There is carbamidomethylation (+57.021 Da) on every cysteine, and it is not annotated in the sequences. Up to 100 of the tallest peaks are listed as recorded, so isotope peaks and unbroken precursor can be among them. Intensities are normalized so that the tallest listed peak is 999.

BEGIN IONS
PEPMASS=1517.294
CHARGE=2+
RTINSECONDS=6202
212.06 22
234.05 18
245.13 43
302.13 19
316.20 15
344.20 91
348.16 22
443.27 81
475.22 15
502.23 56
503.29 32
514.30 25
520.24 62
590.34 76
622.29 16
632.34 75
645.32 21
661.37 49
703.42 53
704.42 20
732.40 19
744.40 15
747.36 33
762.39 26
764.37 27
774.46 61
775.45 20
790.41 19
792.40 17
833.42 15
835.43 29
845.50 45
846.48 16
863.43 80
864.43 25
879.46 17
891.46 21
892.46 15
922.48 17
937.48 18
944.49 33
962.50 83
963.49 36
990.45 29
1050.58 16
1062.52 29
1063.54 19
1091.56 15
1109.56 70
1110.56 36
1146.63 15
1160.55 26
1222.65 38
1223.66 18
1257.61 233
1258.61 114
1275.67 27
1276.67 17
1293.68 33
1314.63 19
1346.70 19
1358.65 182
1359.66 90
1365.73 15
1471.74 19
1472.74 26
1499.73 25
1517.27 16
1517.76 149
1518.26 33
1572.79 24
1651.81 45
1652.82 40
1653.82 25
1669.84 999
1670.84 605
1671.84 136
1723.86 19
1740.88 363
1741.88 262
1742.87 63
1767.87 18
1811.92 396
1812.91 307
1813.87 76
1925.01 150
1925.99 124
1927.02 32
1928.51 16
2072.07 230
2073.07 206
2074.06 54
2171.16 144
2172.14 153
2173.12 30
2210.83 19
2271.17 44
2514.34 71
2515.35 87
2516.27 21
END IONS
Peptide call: TAEFAPFVVFIAAPTITPGLNEDESLQR
Posterior probability: 99%
Elemental formula: C139H213N33O43
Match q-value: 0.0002
Protein: Peripheral plasma membrane protein CASK (CASK, O14936)
Order not shown by the fragments: T1-E3, F4-A5, P6-F7, G19-L20, N21-E22, S25-R28
Fragment annotation: 245.13 = int PF, 302.13 = b3, 344.20 = int PFV, 348.16 = int AEF, 443.27 = int PFVV, 502.23 = b5-H2O, 503.29 = y4, 520.24 = b5, 590.34 = int PFVVF, 632.34 = y5, 703.42 = int PFVVFI, 747.36 = y6, 764.37 = b7, 835.43 = y15++, 863.43 = b8, 864.43 = b8 13C, 944.49 = b9-H2O, 962.50 = b9, 990.45 = y8, 1091.56 = b10-H2O, 1109.56 = b10, 1110.56 = b10 13C, 1160.55 = y10, 1222.65 = b11, 1223.66 = b11 13C, 1257.61 = y11, 1258.61 = y11 13C, 1275.67 = b12-H2O, 1276.67 = b12-H2O 13C, 1293.68 = b12, 1346.70 = b13-H2O, 1358.65 = y12, 1359.66 = y12 13C, 1471.74 = y13, 1472.74 = y13 13C, 1572.79 = y14, 1651.81 = y15-H2O, 1652.82 = y15-H2O 13C, 1653.82 = y15-H2O 13C2, 1669.84 = y15, 1670.84 = y15 13C, 1671.84 = y15 13C2, 1723.86 = y16-NH3, 1740.88 = y16, 1741.88 = y16 13C, 1742.87 = y16 13C2, 1811.92 = y17, 1925.01 = y18, 2072.07 = y19, 2073.07 = y19 13C, 2171.16 = y20, 2514.34 = y23, 2515.35 = y23 13C

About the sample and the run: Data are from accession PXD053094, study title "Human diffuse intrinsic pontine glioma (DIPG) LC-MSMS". Species sampled: Homo sapiens. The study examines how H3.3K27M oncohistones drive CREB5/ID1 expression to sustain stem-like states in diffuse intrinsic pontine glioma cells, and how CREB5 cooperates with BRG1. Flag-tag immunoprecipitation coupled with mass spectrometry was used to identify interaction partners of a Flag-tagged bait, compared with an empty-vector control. Cleaved with trypsin. Instrument and fragmentation method: Q Exactive HF, HCD.